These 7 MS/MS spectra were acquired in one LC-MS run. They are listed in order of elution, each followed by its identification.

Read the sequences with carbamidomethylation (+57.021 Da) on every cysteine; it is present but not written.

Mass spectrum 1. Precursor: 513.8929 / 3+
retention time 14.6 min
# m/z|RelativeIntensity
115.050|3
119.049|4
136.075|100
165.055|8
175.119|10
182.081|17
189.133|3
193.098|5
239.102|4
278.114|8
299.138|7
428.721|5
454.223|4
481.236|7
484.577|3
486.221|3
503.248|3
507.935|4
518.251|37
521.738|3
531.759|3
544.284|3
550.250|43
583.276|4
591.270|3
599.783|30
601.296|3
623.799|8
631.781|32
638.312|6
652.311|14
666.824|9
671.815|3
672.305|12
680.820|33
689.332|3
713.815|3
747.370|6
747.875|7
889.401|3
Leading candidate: GGYYGAGR[+14.0157]GSM[+15.9949]YDR
Match probability: 0.85
Share of listed intensity explained: 59%; Backbone bonds with an ion: 6 of 13; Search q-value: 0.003; Residues whose order the peaks leave open: G7-D13
Interpreted peaks: 175.119 = y_1 | 486.221 = y_8^2+ | 521.738 = y_9^2+ | 550.250 = y_10^2+ | 631.781 = y_11^2+ | 115.050 = b_2 | 278.114 = b_3 | 454.223 = y_8-64^2+ | 518.251 = y_10-64^2+ | 599.783 = y_11-64^2+ | 136.075 = immonium Y

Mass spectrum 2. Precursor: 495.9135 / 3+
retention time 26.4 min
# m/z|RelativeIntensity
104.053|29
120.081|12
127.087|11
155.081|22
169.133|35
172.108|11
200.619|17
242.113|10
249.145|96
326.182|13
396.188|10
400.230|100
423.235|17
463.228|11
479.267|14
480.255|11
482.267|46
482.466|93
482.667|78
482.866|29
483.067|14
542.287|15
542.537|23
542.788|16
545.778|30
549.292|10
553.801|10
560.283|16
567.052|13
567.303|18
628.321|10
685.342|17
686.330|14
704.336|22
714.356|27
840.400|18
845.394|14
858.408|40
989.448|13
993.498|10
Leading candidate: SGPPGPPGGPGMPPGGR[+14.0157]
Match probability: 0.99
Share of listed intensity explained: 50%; Backbone bonds with an ion: 8 of 16; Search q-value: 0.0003; Residues whose order the peaks leave open: S1-P3, P4-G5, P7-G9, P14-R17
Interpreted peaks: 400.230 = y_4 | 200.619 = y_4^2+ | 249.145 = y_5^2+ | 628.321 = y_6 | 685.342 = y_7 | 993.498 = y_11 | 545.778 = y_12^2+ | 242.113 = b_3 | 396.188 = b_5 | 704.336 = b_9 | 858.408 = b_11 | 989.448 = b_12 | 172.108 = y_1-17 | 480.255 = y_5-17 | 686.330 = b_9-18 | 840.400 = b_11-18 | 127.087 = int(GP-28) | 155.081 = int(GP) | 463.228 = int(PGPPGG) | 104.053 = immonium M

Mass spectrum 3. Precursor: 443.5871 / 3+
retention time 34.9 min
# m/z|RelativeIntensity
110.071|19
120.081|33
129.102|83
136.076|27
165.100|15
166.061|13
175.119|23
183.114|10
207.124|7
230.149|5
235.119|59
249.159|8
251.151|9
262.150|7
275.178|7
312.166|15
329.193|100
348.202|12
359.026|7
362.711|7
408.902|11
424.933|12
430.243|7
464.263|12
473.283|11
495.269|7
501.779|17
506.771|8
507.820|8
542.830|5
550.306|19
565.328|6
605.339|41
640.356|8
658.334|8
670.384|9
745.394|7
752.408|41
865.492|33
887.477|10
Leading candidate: TKPHLFYIPGR
Match probability: 0.99
Share of listed intensity explained: 69%; Backbone bonds with an ion: 8 of 10; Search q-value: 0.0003; Residues whose order the peaks leave open: T1-K2, P9-G10
Interpreted peaks: 175.119 = y_1 | 329.193 = y_3 | 165.100 = y_3^2+ | 605.339 = y_5 | 752.408 = y_6 | 865.492 = y_7 | 501.779 = y_8^2+ | 550.306 = y_9^2+ | 230.149 = b_2 | 464.263 = b_4 | 362.711 = b_6^2+ | 887.477 = b_7 | 312.166 = y_3-17 | 207.124 = int(PH-28) | 235.119 = int(PH) | 251.151 = int(HL) | 348.202 = int(PHL) | 495.269 = int(PHLF) | 658.334 = int(PHLFY) | 110.071 = immonium H | 120.081 = immonium F | 136.076 = immonium Y

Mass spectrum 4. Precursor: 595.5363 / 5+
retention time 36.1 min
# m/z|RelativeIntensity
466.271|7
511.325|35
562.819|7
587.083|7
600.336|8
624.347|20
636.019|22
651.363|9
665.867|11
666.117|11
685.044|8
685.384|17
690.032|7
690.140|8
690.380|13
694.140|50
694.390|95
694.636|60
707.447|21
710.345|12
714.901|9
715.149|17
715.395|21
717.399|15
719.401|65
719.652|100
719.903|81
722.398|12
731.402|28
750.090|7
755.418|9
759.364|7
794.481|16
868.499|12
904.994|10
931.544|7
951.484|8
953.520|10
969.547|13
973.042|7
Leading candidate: VTLTR[+14.0157]GGLQQPPHLPAGPHAHSPVPPGIK
Match probability: 0.90
Share of listed intensity explained: 19%; Backbone bonds with an ion: 7 of 28; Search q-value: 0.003; Residues whose order the peaks leave open: V1-Q10, P12-L14, P15-A20, P23-V24, P25-K29
Interpreted peaks: 511.325 = y_5 | 707.447 = y_7 | 794.481 = y_8 | 931.544 = y_9 | 466.271 = y_9^2+ | 731.402 = y_15^2+ | 904.994 = y_18^2+ | 953.520 = y_19^2+ | 636.019 = y_19^3+ | 722.398 = y_15-18^2+

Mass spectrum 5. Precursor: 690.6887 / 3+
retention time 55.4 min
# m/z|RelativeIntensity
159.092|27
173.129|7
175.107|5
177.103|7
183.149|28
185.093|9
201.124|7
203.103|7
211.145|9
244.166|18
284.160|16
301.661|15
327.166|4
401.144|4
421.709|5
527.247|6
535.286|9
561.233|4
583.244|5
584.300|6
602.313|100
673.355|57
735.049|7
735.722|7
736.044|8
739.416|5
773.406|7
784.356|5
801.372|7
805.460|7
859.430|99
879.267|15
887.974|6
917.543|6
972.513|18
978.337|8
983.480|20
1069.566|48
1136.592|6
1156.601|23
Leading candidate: TTVVNDNGLSPIWAPTQEK
Match probability: 0.90
Share of listed intensity explained: 80%; Backbone bonds with an ion: 8 of 18; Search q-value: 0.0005; Residues whose order the peaks leave open: V3-G8, P15-K19
Interpreted peaks: 602.313 = y_5 | 301.661 = y_5^2+ | 673.355 = y_6 | 859.430 = y_7 | 972.513 = y_8 | 1069.566 = y_9 | 535.286 = y_9^2+ | 1156.601 = y_10 | 203.103 = b_2 | 801.372 = b_8 | 584.300 = y_5-18 | 421.709 = y_7-17^2+ | 185.093 = b_2-18 | 284.160 = b_3-18 | 983.480 = b_10-18 | 175.107 = a_2 | 173.129 = int(TV-28) | 183.149 = int(PI-28) | 201.124 = int(TV) | 211.145 = int(PI) | 327.166 = int(PTQ) | 401.144 = int(NDNG) | 159.092 = immonium W

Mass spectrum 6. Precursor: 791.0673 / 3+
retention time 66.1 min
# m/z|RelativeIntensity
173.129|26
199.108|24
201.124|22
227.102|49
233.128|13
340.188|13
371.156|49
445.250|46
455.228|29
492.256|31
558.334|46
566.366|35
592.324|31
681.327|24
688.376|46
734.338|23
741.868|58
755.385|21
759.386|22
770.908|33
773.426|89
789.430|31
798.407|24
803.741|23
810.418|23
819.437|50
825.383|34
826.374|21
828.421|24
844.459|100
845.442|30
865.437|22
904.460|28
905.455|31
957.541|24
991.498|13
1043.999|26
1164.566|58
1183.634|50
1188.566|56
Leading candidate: YSIPTGDPPPYPEIASQLAQGR[+14.0157]
Match probability: 0.90
Share of listed intensity explained: 60%; Backbone bonds with an ion: 9 of 21; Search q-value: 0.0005; Residues whose order the peaks leave open: Y1-T5, G6-D7, P9-Y11, P12-E13, S16-Q17, A19-R22
Interpreted peaks: 445.250 = y_4 | 558.334 = y_5 | 773.426 = y_7 | 844.459 = y_8 | 957.541 = y_9 | 1183.634 = y_11 | 592.324 = y_11^2+ | 770.908 = y_14^2+ | 819.437 = y_15^2+ | 905.455 = y_17^2+ | 734.338 = b_7 | 1188.566 = b_11 | 810.418 = y_15-18^2+ | 173.129 = int(SI-28) | 199.108 = int(PT) | 201.124 = int(SI) | 227.102 = int(PE) | 340.188 = int(PEI) | 371.156 = int(PTGD) | 455.228 = int(PPPY) | 681.327 = int(PPPYPE)

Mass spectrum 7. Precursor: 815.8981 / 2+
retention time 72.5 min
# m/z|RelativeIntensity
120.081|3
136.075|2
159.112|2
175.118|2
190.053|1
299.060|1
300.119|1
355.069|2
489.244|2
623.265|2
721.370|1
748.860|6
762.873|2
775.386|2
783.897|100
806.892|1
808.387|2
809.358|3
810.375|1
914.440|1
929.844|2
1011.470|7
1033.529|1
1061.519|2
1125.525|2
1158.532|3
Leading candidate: [+42.0106]-M[+15.9949]LR[+14.0157]FPTCFPSFR
Match probability: 0.90
Share of listed intensity explained: 81%; Backbone bonds with an ion: 5 of 11; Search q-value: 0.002; Residues whose order the peaks leave open: L2-R3, P5-F8, P9-F11
Interpreted peaks: 175.118 = y_1 | 1011.470 = y_8 | 1158.532 = y_9 | 721.370 = y_11^2+ | 190.053 = b_1 | 1125.525 = b_8 | 489.244 = y_4-17 | 1061.519 = b_8-64 | 783.897 = precursor-64^2+ | 806.892 = precursor-18^2+ | 120.081 = immonium F

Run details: The sample under study is from Homo sapiens. Digestion: trypsin. The data were collected using HCD fragmentation.